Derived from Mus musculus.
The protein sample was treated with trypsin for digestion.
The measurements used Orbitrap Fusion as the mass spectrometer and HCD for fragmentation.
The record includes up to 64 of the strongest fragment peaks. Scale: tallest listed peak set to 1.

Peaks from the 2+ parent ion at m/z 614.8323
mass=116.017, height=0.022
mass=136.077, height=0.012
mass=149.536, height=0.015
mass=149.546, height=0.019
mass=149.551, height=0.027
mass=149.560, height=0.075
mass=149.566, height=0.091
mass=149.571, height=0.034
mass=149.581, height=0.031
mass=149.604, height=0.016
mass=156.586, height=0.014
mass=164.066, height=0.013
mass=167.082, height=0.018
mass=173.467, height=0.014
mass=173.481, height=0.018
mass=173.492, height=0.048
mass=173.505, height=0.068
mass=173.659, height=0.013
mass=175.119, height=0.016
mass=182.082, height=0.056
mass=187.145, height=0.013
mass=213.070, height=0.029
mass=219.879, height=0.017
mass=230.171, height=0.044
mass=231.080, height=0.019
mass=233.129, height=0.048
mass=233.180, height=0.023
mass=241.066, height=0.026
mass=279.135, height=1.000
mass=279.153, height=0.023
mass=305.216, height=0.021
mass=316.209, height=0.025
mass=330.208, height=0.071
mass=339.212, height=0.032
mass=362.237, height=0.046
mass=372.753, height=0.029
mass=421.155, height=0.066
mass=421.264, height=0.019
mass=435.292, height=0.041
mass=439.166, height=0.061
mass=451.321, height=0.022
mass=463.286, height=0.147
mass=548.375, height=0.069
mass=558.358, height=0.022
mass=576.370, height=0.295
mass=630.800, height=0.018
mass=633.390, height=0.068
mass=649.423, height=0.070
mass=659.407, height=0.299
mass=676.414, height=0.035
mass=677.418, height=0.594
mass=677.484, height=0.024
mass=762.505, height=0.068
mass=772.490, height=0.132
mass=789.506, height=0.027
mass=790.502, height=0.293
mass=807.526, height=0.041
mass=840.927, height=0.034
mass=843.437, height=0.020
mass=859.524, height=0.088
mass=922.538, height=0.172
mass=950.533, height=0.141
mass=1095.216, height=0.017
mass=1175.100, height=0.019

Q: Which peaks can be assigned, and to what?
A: 136.077 Imm-Y | 182.082 y(1) | 279.135 y(2) | 305.216 cleaved tag | 362.237 b(1) | 421.155 y(3)-H2O | 435.292 a(2) | 439.166 y(3) | 463.286 b(2) | 548.375 a(3) | 558.358 b(3)-H2O | 576.370 b(3) | 649.423 a(4) | 659.407 b(4)-H2O | 677.418 b(4) | 762.505 a(5) | 772.490 b(5)-H2O | 790.502 b(5) | 922.538 a(6) | 950.533 b(6)

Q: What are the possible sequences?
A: (tmtpro)-GTLTLC(cam)PY, probability 0.99

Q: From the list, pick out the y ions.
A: y1, y2 and y3.

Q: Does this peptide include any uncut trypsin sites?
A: Missed sites: 0.